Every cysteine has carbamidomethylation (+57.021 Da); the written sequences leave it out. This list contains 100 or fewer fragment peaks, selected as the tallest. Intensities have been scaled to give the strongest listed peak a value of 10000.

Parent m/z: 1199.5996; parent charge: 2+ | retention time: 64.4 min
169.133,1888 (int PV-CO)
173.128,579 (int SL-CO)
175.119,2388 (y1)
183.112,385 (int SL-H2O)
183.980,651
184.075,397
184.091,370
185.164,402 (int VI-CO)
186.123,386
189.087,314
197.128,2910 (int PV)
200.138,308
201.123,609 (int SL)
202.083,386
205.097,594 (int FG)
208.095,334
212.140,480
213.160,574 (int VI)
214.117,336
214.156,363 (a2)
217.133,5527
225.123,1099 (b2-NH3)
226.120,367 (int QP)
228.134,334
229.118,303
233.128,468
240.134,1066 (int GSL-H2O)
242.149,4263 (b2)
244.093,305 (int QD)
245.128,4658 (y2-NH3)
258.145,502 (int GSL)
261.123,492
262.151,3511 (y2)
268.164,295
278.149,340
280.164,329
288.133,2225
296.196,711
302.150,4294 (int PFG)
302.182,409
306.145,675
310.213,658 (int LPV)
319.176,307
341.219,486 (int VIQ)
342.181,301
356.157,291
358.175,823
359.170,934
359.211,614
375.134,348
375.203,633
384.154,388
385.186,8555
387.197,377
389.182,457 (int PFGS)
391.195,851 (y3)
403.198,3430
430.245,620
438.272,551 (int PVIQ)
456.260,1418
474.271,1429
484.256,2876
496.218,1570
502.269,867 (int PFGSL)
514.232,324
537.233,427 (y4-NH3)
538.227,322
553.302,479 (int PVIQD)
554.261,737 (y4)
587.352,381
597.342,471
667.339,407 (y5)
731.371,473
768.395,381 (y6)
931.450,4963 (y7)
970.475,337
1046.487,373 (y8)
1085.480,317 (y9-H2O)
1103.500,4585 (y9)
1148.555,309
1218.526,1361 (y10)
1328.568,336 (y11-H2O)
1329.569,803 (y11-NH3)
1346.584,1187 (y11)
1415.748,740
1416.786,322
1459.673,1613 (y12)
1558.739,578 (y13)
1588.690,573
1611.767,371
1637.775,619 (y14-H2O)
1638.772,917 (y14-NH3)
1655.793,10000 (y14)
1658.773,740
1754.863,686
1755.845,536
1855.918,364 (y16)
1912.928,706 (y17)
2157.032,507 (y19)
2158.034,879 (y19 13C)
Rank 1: LQPFGSLPVIQDGDYTLYESR 0.65; or LQPFGTVPVIQDGDYTLYESR 0.25
The fragments do not clearly separate these candidates.

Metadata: The digesting enzyme was trypsin. The data were collected using HCD fragmentation.